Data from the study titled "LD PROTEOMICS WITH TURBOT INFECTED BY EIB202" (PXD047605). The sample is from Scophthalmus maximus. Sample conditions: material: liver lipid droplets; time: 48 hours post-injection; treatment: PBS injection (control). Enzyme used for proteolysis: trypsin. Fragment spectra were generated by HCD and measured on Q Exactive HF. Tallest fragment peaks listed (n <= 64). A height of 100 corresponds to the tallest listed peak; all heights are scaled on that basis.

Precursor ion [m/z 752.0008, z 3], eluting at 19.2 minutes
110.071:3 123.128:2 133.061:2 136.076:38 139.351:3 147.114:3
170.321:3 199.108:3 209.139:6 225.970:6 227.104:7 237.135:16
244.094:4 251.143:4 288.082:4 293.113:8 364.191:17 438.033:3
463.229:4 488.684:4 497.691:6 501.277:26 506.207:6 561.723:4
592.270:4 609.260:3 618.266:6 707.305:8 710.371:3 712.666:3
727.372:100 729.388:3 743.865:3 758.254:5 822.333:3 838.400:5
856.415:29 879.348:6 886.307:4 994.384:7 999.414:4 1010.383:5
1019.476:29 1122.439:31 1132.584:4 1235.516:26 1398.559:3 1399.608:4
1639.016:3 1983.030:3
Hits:
1. HVPEEDN(deam)GDQLYEPEPQTR: 0.99
Modifications: deamidation on N7
Theoretical neutral mass: 2252.9822 Da
Backbone bonds with an ion: 12 of 18
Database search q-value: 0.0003
Taxon: Scophthalmus maximus
Observed mass: 2252.981 Da
Residues the ladder does not order: H1-V2, P3-E4, P14-E15, P16-R19
Peak assignments:
* 501.277 = y4
* 251.143 = y4^2+
* 727.372 = y6
* 364.191 = y6^2+
* 856.415 = y7
* 1019.476 = y8
* 1132.584 = y9
* 237.135 = b2
* 463.229 = b4
* 592.270 = b5
* 707.305 = b6
* 822.333 = b7
* 879.348 = b8
* 994.384 = b9
* 497.691 = b9^2+
* 1122.439 = b10
* 561.723 = b10^2+
* 1235.516 = b11
* 618.266 = b11^2+
* 1398.559 = b12
* 838.400 = y7-18
* 488.684 = b9-18^2+
* 609.260 = b11-18^2+
* 209.139 = a2
* 199.108 = internal PE-28
* 227.104 = internal PE
* 244.094 = internal DQ
* 288.082 = internal DN(deam)G
* 293.113 = internal YE
* 110.071 = imm(H)
* 136.076 = imm(Y)